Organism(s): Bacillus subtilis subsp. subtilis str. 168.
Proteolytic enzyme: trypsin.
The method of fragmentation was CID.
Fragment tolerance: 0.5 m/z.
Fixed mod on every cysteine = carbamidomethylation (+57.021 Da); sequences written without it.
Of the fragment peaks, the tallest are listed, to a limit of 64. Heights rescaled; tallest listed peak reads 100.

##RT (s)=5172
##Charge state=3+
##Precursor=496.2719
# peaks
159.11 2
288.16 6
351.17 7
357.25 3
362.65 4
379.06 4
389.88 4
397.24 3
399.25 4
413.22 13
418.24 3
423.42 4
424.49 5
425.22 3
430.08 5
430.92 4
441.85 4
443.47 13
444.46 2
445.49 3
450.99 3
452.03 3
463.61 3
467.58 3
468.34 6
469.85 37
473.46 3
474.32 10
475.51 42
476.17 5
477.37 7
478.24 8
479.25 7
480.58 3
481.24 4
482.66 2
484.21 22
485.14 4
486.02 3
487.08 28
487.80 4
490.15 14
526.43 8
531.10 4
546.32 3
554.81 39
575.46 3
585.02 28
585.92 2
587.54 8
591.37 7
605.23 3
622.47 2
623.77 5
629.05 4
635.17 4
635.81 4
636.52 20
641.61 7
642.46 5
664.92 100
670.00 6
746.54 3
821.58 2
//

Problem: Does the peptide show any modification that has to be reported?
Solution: No modification to report.

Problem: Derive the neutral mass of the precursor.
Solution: 1485.794 Da, which is the difference m/z − 1.00728 multiplied by 3.

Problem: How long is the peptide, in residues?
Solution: Length: 14 residues.

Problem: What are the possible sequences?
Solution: GTGYGLLTHIGELR
Conf.: 99%

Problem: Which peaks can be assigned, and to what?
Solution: [(159.11, "b2+"), (288.16, "y2+"), (379.06, "b4+"), (413.22, "y7++"), (469.85, "y8++"), (474.32, "y4+"), (526.43, "y9++"), (554.81, "y10++"), (587.54, "y5+"), (636.52, "y11++"), (664.92, "y12++")]

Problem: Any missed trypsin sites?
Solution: Missed cleavages: none.

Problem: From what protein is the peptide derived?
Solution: Plipastatin synthase subunit A (ppsA, P39845), residues 2427 to 2440.

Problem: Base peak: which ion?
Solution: The peak at m/z 664.92 is the ion y12++, which here means the last 12 residues (GYGLLTHIGELR), charge 2+.